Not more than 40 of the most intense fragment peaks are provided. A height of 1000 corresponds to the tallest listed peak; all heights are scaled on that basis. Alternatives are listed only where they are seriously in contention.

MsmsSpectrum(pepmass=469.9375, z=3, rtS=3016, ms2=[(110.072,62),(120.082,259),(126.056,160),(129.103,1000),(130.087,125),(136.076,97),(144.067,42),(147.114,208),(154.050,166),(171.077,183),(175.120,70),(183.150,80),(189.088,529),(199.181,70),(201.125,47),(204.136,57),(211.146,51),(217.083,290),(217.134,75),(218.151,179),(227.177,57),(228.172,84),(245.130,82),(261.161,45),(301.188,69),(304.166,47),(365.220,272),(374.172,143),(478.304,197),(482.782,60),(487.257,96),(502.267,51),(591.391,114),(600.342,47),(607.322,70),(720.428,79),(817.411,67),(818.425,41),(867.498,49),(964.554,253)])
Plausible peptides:
1. SEVKPFEIIFAK: almost certain
Mods: none
Molecular formula: C68H106N14O18
Precursor error: +6.9 ppm
Intensity explained: 79%
Observed mass: 1406.791 Da
Fragment assignments: 120.082 F immonium; 129.103 y1-H2O; 130.087 y1-NH3; 147.114 y1; 189.088 a2; 199.181 int. II-CO; 201.125 y2-NH3; 217.083 b2; 217.134 int. PF-CO; 218.151 y2; 227.177 int. II; 228.172 int. VK; 245.130 int. PF; 261.161 int. IF; 365.220 y3; 374.172 int. PFE; 478.304 y4; 482.782 y8++; 487.257 int. PFEI; 502.267 int. KPFE; 591.391 y5; 600.342 int. PFEII; 720.428 y6; 817.411 b7; 867.498 y7; 964.554 y8

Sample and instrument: The sample was digested using trypsin. These are HCD spectra acquired on Q Exactive HF-X.